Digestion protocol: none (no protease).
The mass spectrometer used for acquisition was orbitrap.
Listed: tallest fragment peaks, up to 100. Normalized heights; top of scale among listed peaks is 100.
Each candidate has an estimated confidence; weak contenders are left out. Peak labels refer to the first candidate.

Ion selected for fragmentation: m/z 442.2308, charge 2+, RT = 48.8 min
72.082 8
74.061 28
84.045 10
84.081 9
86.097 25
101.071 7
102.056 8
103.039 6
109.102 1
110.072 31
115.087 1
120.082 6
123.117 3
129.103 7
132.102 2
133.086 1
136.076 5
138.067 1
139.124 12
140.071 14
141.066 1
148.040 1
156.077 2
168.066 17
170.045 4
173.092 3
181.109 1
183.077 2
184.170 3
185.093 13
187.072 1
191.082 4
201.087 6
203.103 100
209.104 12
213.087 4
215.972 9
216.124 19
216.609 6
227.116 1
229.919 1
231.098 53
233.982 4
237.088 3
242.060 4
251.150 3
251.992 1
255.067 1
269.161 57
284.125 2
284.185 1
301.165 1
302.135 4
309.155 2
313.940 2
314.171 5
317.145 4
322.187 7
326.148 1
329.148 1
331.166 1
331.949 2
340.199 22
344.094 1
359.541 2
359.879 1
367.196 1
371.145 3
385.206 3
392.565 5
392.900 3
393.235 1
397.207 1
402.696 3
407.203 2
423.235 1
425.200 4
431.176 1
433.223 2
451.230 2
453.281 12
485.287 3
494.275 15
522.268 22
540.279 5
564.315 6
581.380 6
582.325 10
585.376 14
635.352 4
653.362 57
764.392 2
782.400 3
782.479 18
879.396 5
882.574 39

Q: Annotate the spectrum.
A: a2 at 203.103 | y2 at 269.161 | y6 at 653.362 | b2 at 231.098 | imm. H at 110.072 | a1 at 74.061 | imm. L/I at 86.097 | y3 at 340.199 | internal AH at 209.104 | y4 at 453.281 | y5 at 582.325 | imm. E-H2O at 84.045 | imm. E at 102.056 | y3-H2O at 322.187 | internal EA at 201.087 | y5-H2O at 564.315 | internal AEI at 314.171 | b3 at 302.135 | b2-H2O at 213.087 | y6-H2O at 635.352 | y2-H2O at 251.150 | internal AEIA at 385.206 | internal EA-CO at 173.092 | y7 at 782.400 | internal EIAH at 451.230 | prec-H2O²⁺ at 433.223 | y7-H2O at 764.392 | y1 at 132.102 | b3-H2O at 284.125 | internal EA-H2O at 183.077 | b4 at 431.176 | internal AH-CO at 181.109

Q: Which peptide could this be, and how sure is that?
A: {"TEAEIAHI": "confident"}

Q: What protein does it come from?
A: Flotillin-1 (FLOT1, O75955), residues 92 to 99.